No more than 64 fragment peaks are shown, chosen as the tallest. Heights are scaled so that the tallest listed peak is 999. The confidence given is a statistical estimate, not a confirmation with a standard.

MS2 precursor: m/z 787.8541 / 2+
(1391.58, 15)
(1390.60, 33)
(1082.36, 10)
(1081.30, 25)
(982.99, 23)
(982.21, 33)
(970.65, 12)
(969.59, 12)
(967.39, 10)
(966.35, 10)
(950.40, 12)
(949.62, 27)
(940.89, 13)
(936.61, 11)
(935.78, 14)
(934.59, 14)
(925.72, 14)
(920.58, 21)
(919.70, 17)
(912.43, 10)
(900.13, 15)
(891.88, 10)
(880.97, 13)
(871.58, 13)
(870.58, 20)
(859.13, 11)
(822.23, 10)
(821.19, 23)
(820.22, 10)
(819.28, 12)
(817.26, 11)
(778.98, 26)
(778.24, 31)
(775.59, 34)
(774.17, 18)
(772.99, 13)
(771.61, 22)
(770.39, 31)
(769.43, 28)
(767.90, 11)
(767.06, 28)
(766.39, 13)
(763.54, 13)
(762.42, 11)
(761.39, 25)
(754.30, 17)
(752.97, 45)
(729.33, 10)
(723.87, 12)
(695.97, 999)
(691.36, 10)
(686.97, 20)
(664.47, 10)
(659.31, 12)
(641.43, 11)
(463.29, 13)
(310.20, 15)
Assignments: 1390.60 -> y11+, 695.97 -> y11++, 769.43 -> b7+, 686.97 -> y11-H2O++, 778.98 -> precursor-H2O++, 1391.58 -> y11+ isotope
Possible sequences:
1. AIPDDEQFSFDYK (0.90)

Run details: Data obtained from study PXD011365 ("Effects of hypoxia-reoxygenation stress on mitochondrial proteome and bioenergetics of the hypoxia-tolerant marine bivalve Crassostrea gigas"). Organism of origin: Magallana gigas. Conditions of this sample: material: gill mitochondria; extract: phosphoprotein-enriched mitochondrial proteins. Protease used: trypsin. Fragments were measured at unit resolution, so match them within 0.5 m/z.